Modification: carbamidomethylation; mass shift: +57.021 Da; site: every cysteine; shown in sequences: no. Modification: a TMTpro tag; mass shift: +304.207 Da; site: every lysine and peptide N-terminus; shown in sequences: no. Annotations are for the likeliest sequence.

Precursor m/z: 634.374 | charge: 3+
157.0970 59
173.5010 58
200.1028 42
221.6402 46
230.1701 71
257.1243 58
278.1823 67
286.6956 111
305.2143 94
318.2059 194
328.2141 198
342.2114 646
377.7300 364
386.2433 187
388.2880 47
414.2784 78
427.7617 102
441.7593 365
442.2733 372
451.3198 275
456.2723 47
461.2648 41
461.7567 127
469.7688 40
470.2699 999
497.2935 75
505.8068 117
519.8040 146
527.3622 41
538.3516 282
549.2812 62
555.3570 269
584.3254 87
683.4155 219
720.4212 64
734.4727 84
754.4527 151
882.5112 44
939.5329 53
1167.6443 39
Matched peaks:
y1 +K: 451.3198
y2 +S: 538.3516
y3++ +P: 318.2059
y4 +V: 734.4727
b1 +H: 442.2733
b1++: 221.6402
b2 +L: 555.3570
b2++: 278.1823
b3 +Q: 683.4155
b3++: 342.2114
b4 +A: 754.4527
b4++: 377.7300
b5 +Q: 882.5112
b5++: 441.7593
b6 +G: 939.5329
b6++: 470.2699
b7++ +V: 519.8040
b8 +E: 1167.6443
b8++: 584.3254
b6-H2O++: 461.2648
b6-NH3++: 461.7567
a1: 414.2784
a2: 527.3622
int. GV: 157.0970
int. QA: 200.1028
int. AQG: 257.1243
whole tag: 305.2143
Best match: HLQAQGVEVPSK [99%]
Mods: only the fixed ones
Elemental formula: C72[13C]14H143N19[15N]4O24
Calculated mass: 1900.1027 Da
Matched intensity: 82%
Cleavages seen: 11 of 11
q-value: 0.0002
Observed mass: 1900.100 Da
Residues whose order the peaks leave open: none

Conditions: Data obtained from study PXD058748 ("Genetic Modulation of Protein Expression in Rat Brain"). The analysed material came from Rattus norvegicus. Experimental condition: material: whole brain. Protein cleavage by trypsin. Acquired on Orbitrap Fusion with HCD.